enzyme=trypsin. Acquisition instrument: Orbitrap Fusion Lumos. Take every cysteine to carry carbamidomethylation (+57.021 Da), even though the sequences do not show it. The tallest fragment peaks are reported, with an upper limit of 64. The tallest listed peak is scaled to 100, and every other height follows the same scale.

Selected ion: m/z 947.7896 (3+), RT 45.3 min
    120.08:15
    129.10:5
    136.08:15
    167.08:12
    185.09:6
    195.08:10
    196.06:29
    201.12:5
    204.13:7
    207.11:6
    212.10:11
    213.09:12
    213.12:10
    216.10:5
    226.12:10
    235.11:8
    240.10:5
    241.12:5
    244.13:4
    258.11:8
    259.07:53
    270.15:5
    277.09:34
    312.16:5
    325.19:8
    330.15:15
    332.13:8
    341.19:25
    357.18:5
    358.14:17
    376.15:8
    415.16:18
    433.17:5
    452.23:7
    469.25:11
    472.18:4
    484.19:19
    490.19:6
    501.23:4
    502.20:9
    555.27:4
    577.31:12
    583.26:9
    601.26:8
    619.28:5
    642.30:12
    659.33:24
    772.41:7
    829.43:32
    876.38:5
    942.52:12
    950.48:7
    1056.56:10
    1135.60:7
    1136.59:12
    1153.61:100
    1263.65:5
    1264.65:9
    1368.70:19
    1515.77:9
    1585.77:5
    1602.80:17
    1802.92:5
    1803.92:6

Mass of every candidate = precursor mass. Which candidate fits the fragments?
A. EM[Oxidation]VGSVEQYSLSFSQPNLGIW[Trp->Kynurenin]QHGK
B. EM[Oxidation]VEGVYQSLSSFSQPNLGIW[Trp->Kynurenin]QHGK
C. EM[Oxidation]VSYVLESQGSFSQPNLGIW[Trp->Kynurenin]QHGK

It is A, EM[Oxidation]VGSVEQYSLSFSQPNLGIW[Trp->Kynurenin]QHGK. Matched b and y ion counts: 19 for A, 16 for B and 15 for C.

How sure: 90%
Fragment assignments:
ion	m/z
imm F	120.08
y_1-H2O+	129.10
imm Y	136.08
int. SL	201.12
y_2+	204.13
int. SF-CO	207.11
int. PN	212.10
b_2-CH4SO+	213.09
int. SQ	216.10
int. QP	226.12
int. SF	235.11
int. EQ-H2O	240.10
int. VGS	244.13
int. EQ	258.11
b_2-H2O+	259.07
b_2+	277.09
b_3-CH4SO+	312.16
int. PNL	325.19
y_3+	341.19
int. VEQ	357.18
b_3-H2O+	358.14
b_3+	376.15
b_4-H2O+	415.16
b_4+	433.17
y_4-NH3+	452.23
y_4+	469.25
b_5-H2O+	502.20
y_10++	577.31
b_6-H2O+	601.26
b_6+	619.28
y_5-NH3+	642.30
y_5+	659.33
y_6+	772.41
y_7+	829.43
b_8+	876.38
y_8+	942.52
y_9+	1056.56
y_10-NH3+	1136.59
y_10+	1153.61
y_11-NH3+	1264.65
y_12+	1368.70
y_13+	1515.77
y_14-NH3+	1585.77
y_14+	1602.80
y_16+	1802.92
y_16+ 13C	1803.92